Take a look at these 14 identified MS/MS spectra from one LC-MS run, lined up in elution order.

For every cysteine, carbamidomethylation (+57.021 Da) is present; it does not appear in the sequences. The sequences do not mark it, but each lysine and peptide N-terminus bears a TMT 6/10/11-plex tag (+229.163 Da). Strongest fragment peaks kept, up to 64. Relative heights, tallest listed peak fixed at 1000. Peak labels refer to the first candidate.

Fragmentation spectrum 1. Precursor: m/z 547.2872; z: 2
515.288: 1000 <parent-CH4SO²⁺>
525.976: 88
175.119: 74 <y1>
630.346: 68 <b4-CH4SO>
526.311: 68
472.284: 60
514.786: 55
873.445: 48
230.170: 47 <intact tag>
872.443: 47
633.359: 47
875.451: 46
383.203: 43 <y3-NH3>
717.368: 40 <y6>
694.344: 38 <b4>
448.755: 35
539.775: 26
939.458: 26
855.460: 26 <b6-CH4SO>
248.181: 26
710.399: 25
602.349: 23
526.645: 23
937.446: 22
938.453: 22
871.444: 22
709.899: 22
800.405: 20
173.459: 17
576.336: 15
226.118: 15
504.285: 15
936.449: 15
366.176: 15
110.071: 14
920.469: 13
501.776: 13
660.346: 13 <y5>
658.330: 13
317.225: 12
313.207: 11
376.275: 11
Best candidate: M(ox)GPYPQR, probability 90%
Molecular formula: C45[13C]4H77N12[15N]O13S
Calculated monoisotopic mass: 1092.5589 Da
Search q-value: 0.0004
Species: Homo sapiens

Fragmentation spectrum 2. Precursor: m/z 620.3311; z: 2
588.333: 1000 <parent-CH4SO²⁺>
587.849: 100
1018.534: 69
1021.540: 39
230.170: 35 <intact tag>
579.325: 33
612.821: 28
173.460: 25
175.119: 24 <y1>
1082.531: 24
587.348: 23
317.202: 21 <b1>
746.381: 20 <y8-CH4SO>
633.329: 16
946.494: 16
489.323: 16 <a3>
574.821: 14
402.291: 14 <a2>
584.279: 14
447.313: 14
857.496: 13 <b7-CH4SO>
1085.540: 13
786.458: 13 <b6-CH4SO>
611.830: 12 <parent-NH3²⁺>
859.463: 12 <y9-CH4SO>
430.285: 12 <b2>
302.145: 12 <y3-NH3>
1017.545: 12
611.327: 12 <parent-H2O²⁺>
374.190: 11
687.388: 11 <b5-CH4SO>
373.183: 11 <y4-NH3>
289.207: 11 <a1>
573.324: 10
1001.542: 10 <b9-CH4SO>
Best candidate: SISM(ox)SVAGSR, probability 90%
Molecular formula: C47[13C]4H91N14[15N]O18S
Calculated monoisotopic mass: 1238.6492 Da
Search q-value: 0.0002
Species: Homo sapiens

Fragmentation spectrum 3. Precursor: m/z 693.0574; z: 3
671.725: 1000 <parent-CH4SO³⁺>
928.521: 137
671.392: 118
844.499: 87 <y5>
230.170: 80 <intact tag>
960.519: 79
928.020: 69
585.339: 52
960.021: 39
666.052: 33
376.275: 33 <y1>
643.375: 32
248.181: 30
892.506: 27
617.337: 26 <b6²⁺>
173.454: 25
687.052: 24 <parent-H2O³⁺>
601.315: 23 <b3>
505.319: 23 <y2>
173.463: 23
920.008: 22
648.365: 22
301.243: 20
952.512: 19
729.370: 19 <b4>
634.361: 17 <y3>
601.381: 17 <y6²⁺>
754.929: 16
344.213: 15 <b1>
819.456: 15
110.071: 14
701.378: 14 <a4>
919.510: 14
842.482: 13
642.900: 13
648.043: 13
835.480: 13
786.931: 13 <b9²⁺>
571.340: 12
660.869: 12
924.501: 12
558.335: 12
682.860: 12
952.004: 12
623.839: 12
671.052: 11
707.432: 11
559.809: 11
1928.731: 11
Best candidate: NQEQM(ox)KPLEEK, probability 90%
Molecular formula: C81[13C]12H156N19[15N]3O28S
Calculated monoisotopic mass: 2076.1494 Da
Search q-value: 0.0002
Species: Homo sapiens

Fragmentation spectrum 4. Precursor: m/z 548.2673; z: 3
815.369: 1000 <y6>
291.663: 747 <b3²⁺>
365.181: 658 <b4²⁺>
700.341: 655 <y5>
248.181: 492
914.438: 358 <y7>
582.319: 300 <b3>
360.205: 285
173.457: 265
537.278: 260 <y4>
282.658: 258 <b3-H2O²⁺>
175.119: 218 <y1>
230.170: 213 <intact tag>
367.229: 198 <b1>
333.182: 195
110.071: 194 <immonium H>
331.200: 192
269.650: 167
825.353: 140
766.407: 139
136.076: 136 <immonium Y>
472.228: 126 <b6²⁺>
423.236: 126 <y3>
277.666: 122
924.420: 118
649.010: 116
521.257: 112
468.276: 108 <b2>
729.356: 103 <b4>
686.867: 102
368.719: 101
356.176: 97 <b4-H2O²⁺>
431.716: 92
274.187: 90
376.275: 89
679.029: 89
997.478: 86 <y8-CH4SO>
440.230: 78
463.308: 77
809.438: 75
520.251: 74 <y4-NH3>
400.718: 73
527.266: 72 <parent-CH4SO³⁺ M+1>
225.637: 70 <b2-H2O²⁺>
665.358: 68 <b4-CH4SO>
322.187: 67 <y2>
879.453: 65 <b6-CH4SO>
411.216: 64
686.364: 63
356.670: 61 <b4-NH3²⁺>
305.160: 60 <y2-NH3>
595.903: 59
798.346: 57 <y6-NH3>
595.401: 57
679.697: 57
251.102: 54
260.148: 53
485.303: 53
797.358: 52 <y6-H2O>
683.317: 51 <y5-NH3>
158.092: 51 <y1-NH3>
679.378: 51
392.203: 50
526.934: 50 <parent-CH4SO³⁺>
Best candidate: HTNM(ox)VDYNTFR, probability 99%
Molecular formula: C68[13C]4H108N19[15N]O22S
Calculated monoisotopic mass: 1641.7772 Da
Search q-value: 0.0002
Species: Homo sapiens

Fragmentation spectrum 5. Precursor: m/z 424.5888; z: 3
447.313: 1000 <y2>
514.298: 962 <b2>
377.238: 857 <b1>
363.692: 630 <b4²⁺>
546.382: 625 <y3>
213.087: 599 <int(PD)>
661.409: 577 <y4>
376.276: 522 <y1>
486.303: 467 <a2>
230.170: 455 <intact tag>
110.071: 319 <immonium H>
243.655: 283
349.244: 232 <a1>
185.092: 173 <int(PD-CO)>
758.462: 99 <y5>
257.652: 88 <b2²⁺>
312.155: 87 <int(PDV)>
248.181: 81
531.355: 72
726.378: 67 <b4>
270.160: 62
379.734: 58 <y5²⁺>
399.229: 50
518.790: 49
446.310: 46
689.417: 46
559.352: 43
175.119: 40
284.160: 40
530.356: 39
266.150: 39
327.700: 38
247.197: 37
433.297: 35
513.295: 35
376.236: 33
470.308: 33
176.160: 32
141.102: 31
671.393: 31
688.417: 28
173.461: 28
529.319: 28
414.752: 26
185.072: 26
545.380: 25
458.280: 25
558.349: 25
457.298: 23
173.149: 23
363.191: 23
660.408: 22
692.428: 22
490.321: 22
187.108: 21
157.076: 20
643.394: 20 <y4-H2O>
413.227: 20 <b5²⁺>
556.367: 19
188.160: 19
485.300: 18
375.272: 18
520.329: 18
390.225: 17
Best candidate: FHPDVAK, probability 99%
Molecular formula: C54[13C]8H96N12[15N]2O14
Calculated monoisotopic mass: 1270.7440 Da
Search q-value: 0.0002
Species: Homo sapiens

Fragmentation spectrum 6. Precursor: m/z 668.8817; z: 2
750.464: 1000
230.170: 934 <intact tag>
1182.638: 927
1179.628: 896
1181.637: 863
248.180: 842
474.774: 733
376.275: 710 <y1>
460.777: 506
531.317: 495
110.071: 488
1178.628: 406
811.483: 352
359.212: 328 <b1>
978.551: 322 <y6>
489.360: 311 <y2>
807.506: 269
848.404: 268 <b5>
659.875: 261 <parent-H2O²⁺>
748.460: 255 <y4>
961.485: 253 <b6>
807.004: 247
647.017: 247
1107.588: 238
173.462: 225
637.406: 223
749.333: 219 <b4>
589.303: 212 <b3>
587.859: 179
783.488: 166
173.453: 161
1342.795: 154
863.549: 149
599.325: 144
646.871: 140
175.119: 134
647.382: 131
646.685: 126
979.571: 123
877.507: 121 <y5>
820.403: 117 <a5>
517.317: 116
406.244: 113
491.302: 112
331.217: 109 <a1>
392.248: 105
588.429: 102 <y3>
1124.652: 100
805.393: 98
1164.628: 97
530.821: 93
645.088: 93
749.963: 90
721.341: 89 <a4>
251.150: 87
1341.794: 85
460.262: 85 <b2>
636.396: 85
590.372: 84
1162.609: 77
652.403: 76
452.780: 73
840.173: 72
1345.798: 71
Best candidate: ETECVLK, probability 99%
Molecular formula: C52[13C]8H103N11[15N]2O18S
Calculated monoisotopic mass: 1335.7474 Da
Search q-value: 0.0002
Species: Homo sapiens

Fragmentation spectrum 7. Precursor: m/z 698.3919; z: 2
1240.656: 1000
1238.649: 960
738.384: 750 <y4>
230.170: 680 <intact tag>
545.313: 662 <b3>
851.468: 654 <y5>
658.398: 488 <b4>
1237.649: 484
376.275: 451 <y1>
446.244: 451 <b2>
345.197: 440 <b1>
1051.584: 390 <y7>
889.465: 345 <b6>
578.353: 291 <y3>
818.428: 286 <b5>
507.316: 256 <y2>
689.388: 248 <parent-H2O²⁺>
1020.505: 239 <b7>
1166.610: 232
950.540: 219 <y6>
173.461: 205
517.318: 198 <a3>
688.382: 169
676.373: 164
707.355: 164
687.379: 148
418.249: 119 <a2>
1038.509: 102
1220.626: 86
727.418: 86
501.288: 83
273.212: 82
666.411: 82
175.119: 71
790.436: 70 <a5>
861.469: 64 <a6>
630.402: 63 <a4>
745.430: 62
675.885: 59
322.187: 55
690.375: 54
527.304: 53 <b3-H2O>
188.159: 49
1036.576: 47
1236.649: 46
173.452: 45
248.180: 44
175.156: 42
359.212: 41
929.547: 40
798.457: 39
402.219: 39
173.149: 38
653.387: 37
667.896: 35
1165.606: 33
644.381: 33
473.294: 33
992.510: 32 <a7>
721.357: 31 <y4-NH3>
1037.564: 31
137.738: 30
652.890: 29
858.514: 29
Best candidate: DTVICAMK, probability 99%
Molecular formula: C54[13C]8H108N12[15N]2O17S2
Calculated monoisotopic mass: 1394.7667 Da
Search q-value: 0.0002
Species: Homo sapiens

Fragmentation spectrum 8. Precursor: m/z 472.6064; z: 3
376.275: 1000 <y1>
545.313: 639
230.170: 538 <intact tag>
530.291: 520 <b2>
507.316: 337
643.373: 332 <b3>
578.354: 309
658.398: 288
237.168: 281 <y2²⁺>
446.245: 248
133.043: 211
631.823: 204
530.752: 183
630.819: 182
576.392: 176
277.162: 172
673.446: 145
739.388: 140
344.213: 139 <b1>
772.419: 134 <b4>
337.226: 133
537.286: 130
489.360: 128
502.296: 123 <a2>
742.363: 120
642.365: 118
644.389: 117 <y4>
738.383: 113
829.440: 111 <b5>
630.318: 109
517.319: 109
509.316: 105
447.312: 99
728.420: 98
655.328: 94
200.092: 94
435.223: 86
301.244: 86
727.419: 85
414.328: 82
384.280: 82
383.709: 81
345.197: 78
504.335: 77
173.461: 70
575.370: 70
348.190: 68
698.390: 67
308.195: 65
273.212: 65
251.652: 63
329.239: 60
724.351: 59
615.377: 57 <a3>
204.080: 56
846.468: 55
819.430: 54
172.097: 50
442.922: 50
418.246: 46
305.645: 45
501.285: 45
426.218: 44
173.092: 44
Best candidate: NWIEGNPK, probability 99%
Molecular formula: C59[13C]8H104N14[15N]2O17
Calculated monoisotopic mass: 1414.7974 Da
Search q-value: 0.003
Species: Homo sapiens

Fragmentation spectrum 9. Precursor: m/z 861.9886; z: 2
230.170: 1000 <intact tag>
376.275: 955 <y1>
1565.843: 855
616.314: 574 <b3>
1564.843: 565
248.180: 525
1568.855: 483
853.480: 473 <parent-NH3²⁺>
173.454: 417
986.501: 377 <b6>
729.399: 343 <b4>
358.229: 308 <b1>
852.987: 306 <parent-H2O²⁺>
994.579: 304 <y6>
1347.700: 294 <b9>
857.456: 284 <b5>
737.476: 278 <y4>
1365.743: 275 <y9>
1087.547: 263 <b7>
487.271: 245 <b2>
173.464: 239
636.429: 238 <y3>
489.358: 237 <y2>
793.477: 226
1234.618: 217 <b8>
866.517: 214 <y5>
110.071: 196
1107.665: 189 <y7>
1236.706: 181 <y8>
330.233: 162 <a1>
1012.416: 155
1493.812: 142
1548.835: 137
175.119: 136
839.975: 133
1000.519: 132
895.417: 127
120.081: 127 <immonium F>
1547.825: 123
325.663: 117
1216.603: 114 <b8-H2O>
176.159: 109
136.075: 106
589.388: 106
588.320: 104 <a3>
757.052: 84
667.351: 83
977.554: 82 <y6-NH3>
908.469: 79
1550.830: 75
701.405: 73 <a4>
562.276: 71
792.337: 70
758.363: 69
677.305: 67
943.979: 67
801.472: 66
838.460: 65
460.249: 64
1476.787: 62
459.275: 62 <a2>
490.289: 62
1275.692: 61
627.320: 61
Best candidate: QEEIQETFIK, probability 99%
Molecular formula: C72[13C]8H129N15[15N]2O24
Calculated monoisotopic mass: 1721.9605 Da
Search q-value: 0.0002
Species: Homo sapiens

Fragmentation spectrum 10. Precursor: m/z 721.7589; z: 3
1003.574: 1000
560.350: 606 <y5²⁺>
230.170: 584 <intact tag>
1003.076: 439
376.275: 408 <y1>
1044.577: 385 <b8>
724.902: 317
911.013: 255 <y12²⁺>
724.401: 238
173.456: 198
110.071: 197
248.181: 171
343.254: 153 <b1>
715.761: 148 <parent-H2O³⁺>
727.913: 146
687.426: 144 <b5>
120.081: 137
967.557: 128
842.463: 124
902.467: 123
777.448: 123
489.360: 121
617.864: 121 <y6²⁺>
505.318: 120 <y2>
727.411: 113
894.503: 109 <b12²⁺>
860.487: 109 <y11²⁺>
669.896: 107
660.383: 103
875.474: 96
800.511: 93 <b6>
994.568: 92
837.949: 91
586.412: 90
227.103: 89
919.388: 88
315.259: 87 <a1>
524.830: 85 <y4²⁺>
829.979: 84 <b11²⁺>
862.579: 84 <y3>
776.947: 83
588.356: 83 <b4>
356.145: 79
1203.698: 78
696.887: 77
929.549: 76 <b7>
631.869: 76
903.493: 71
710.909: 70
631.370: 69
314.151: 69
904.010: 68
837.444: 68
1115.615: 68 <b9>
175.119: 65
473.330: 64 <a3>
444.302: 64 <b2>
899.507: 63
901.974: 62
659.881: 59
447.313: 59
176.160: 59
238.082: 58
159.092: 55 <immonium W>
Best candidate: LTGSVLEDAWKEK, probability 99%
Molecular formula: C90[13C]12H166N19[15N]3O28
Calculated monoisotopic mass: 2162.2556 Da
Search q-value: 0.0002
Species: Homo sapiens

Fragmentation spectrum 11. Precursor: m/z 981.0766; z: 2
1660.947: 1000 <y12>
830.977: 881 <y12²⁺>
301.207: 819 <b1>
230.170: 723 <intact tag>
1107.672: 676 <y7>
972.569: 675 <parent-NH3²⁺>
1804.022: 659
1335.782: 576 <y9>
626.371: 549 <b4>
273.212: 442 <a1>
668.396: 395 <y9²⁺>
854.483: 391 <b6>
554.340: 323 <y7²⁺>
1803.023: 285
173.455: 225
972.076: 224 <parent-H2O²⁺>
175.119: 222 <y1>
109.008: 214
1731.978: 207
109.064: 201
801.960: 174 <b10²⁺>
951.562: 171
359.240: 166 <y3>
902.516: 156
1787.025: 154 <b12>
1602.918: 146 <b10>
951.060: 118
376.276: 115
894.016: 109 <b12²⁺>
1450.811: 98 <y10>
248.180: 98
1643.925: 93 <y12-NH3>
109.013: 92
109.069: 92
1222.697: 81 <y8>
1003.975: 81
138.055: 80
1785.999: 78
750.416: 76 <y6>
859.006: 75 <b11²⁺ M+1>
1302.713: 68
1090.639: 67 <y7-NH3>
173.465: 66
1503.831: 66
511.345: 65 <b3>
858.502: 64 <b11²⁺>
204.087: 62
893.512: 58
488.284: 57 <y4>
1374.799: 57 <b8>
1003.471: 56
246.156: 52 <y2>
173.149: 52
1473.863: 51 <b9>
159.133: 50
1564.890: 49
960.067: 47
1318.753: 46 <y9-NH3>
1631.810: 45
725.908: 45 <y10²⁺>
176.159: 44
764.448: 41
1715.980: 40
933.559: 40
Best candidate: APLDLDKYVEIAR, probability 99%
Molecular formula: C84[13C]8H151N19[15N]2O25
Calculated monoisotopic mass: 1960.1399 Da
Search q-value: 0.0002
Species: Homo sapiens

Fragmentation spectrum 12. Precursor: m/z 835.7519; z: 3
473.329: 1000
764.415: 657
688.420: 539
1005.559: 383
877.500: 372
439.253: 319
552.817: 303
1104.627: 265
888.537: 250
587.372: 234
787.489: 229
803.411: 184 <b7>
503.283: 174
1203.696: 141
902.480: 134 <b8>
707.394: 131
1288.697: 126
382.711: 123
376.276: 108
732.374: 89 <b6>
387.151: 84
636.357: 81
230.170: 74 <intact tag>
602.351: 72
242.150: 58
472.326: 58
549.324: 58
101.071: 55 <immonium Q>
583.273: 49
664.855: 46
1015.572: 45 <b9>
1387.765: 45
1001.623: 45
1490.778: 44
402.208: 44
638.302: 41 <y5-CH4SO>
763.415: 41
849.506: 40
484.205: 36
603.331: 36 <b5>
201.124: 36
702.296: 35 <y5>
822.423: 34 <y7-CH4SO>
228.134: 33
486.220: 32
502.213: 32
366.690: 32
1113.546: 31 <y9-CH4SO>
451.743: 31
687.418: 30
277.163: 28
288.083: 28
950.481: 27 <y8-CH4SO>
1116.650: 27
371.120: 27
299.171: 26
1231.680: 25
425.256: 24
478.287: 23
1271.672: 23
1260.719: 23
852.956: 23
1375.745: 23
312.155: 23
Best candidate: GTGSAEAVLQNAYQAIHNEM(ox)R, probability 90%
Molecular formula: C102[13C]4H170N31[15N]O36S
Calculated monoisotopic mass: 2504.2281 Da
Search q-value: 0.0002
Species: Homo sapiens

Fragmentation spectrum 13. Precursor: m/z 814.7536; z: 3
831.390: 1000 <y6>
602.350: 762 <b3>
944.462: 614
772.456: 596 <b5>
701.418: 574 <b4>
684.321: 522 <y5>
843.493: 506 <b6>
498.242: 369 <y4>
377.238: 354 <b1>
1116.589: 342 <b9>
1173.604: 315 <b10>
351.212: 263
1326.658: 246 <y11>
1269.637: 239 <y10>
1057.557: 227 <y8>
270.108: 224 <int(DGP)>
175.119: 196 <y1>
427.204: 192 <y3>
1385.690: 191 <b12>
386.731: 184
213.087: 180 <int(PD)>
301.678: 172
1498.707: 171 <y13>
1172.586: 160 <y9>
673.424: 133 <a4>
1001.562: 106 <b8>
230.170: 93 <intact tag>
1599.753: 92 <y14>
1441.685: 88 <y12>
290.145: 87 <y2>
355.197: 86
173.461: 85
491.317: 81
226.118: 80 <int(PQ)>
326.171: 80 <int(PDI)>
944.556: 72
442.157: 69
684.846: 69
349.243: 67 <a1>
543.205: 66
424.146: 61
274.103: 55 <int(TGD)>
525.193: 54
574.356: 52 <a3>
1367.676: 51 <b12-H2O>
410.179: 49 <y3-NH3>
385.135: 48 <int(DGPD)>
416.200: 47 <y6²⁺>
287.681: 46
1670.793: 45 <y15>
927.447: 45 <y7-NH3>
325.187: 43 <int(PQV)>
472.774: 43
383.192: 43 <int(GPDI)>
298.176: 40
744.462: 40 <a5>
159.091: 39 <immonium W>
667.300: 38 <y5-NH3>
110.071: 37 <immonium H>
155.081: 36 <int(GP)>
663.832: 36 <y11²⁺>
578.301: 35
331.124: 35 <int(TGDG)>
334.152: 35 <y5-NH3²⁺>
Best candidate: FPQVAATGDGPDIIFWAHDR, probability 99%
Molecular formula: C110[13C]4H165N28[15N]O31
Calculated monoisotopic mass: 2441.2331 Da
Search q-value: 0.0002
Species: Escherichia coli

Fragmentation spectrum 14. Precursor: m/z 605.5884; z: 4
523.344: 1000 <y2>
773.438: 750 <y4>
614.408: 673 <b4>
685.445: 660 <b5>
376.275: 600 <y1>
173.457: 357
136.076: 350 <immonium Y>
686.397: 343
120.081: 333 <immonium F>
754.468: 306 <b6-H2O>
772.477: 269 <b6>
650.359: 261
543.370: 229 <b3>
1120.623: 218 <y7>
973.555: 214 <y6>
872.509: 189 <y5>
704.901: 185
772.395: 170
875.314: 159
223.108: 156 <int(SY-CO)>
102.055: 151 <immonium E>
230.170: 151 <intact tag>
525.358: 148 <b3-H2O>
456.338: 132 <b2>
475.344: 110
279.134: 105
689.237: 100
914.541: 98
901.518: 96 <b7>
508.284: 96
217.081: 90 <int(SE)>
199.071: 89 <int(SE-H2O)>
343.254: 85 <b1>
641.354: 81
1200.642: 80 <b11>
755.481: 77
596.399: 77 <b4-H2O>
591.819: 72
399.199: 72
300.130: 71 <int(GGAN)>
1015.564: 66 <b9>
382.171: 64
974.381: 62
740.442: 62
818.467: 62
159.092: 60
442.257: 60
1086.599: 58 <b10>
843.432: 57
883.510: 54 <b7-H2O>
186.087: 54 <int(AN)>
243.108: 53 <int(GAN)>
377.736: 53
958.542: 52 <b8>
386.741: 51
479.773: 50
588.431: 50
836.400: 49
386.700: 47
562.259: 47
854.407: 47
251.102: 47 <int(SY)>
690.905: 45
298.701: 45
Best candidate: IISAASEGGANVFTVSYFK, probability 99%
Molecular formula: C106[13C]8H177N23[15N]2O32
Calculated monoisotopic mass: 2418.3201 Da
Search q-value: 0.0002
Species: Homo sapiens

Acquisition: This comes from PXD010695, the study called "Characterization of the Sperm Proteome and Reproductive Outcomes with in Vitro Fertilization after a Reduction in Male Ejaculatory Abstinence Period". The sample was obtained from Homo sapiens. Experimental condition: material: sperm from semen; clinical group: normal. Digestion: trypsin. Acquisition: HCD on Orbitrap Fusion.